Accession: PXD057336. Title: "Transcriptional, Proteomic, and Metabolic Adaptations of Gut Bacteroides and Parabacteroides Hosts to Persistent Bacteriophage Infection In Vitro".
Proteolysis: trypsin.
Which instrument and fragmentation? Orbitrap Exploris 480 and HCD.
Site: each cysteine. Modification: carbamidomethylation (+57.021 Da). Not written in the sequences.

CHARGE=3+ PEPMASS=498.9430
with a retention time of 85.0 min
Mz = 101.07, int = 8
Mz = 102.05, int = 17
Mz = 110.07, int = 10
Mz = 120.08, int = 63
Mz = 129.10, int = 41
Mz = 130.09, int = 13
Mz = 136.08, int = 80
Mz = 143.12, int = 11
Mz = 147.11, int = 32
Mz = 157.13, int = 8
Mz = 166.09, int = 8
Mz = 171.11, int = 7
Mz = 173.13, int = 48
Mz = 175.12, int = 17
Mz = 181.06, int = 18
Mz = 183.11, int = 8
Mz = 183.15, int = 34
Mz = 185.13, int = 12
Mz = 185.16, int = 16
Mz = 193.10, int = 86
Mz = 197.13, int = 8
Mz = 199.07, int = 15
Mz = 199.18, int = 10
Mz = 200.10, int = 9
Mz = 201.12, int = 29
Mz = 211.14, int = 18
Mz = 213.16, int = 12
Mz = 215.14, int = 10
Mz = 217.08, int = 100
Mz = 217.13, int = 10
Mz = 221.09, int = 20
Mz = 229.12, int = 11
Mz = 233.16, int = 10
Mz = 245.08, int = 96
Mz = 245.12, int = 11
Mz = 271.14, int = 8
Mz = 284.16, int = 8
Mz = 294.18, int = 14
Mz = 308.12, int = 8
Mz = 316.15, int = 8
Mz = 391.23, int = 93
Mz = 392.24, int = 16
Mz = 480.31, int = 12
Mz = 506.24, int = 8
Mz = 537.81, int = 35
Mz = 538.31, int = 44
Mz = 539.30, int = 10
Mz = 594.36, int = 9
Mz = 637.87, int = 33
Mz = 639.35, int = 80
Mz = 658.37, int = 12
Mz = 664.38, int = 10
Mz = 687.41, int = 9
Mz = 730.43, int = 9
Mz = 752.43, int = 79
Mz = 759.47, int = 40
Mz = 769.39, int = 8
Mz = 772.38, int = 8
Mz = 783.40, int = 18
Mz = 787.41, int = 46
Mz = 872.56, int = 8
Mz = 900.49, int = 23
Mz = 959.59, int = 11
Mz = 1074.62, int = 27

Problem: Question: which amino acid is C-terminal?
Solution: Arginine, symbol R.

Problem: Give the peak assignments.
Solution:
imm. E	102.05
imm. Y	136.08
y1	175.12
a2	193.10
b2	221.09
b3	308.12
int SID	316.15
y8^2	480.31
y9^2	537.81
y10^2	594.36
y11^2	637.87
y6	759.47
y7	872.56
y8	959.59
y9	1074.62

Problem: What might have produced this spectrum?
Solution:
- GYSIDSITELIKR	firm
Further peaks fit a co-eluting peptide: DEITFPFK, 2+, precursor 498.75. Ions: y1 147.11, b2 245.08, y2 294.18, y3 391.23, y4 538.31, y5 639.35, y6 752.43